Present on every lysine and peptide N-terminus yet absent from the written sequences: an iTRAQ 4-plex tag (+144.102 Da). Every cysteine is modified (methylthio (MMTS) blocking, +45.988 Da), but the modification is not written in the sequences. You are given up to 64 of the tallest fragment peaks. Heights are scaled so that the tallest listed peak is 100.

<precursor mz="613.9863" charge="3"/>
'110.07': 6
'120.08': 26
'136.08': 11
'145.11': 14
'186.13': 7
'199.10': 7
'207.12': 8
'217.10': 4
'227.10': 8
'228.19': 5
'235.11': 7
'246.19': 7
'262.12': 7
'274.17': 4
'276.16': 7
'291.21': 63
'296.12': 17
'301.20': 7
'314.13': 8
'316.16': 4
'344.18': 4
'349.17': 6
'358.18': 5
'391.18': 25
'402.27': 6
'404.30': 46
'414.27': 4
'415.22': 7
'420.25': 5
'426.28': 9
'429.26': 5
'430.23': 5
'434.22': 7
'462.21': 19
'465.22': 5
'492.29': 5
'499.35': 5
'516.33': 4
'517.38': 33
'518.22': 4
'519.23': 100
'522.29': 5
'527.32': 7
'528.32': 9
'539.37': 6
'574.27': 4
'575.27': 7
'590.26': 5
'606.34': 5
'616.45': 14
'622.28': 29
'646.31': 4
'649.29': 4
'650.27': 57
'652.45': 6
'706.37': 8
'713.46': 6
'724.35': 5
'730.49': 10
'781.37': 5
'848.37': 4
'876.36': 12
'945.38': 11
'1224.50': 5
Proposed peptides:
  MDAGMPESFNVLLK | 99%
Theoretical neutral mass: 1838.9514 Da | Precursor mass error: -7.8 ppm | Intensity explained: 67% | Cleavages seen: 10 of 13 | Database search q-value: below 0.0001 | Protein's organism: Acidithiobacillus ferrooxidans | Measured neutral mass: 1838.937 Da | Stretches of unproven order: M1-D2, P6-E7, S8-F9
Interpreted peaks: 120.08 immonium F, 227.10 internal PE, 235.11 internal SF, 262.12 internal FN, 291.21 y1, 296.12 internal PES-H2O, 314.13 internal PES, 391.18 b2, 404.30 y2, 434.22 a3, 462.21 b3, 517.38 y3, 519.23 b4, 616.45 y4, 622.28 a5, 650.27 b5, 713.46 y5-NH3, 730.49 y5, 848.37 a7, 876.36 b7, 945.38 b8-H2O, 1224.50 b10

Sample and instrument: Taxonomy: Acidithiobacillus ferrooxidans ATCC 53993. Conditions of this sample: strain: ATCC 53993; material: cells; itraq mix: control (114), adapted to 100 mM CdSO4 (115), 60 min shock in 75 mM CdSO4 (116). Digest: trypsin. What were the spectra measured on? TripleTOF 5600.